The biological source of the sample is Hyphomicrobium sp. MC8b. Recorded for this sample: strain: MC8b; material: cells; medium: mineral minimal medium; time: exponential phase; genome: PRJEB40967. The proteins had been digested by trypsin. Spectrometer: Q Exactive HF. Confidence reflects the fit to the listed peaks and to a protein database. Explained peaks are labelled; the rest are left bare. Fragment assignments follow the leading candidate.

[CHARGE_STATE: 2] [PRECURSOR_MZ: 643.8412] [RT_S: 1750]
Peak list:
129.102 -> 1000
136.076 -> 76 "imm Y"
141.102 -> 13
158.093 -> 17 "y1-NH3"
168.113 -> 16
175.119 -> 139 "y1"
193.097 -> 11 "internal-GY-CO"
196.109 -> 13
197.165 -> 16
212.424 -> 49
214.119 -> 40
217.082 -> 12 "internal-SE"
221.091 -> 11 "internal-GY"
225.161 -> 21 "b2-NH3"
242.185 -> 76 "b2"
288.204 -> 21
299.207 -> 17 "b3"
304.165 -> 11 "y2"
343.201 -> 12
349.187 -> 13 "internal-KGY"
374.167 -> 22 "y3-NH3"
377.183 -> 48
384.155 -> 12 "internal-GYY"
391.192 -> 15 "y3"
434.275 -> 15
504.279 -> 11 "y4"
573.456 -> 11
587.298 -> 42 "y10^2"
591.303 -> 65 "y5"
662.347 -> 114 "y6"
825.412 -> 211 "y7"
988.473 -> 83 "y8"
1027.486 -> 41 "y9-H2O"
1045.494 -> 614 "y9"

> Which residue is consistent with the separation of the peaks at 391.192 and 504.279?
They sit 113.087 apart, and that matches leucine or isoleucine (L/I) (residue mass 113.084).

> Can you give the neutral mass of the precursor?
Neutral mass: 1285.668 Da; formula: (m/z − 1.00728) × 2.

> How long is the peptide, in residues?
Residue count: 11.

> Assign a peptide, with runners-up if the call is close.
LKGYYASISER
Posterior probability: 0.99

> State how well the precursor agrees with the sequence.
The m/z calculates to 643.8406, so the error is +0.9 ppm.

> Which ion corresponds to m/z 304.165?
The peak at m/z 304.165 is y2: the last 2 residues (ER), charge 1+.

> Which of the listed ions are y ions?
y1, y2, y3, y4, y5, y6, y7, y8, y9 and y10.

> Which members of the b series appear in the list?
b2 and b3.